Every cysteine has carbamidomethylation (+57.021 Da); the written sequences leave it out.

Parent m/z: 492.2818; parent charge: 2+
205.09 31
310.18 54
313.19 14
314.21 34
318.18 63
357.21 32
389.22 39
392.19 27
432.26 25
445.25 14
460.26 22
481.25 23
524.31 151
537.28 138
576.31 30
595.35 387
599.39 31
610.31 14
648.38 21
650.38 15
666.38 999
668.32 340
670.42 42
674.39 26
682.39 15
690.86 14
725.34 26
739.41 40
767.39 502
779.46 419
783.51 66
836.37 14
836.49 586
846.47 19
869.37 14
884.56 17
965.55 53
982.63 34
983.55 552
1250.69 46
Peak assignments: 666.38 = y5, 836.49 = y7, 983.55 = prec, 779.46 = y6, 595.35 = y4, 524.31 = y3, 318.18 = b3, 310.18 = y2, 389.22 = b4, 357.21 = int. AAK(hib), 205.09 = b2, 674.39 = b6, 432.26 = a5, 460.26 = b5, 313.19 = int. GIAA
Plausible peptides:
#1 FGIAAK(hib)YK, probability 90%
Calculated mass: 982.5488 Da
Mass error: +0.3 ppm
Intensity explained: 68%
Bonds covered: 6 of 7
Source protein: Non-selective voltage-gated ion channel VDAC3 (Vdac3, Q60931)

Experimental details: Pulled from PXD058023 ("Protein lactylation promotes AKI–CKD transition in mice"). Sample: Mus musculus. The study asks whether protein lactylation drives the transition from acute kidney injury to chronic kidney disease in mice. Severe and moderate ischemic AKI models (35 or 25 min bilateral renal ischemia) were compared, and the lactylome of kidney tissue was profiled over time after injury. Recorded for this sample: material: kidney. Protease: trypsin. Instrument = timsTOF Pro. Charge deconvolution was applied to those fragments whose charge was readable.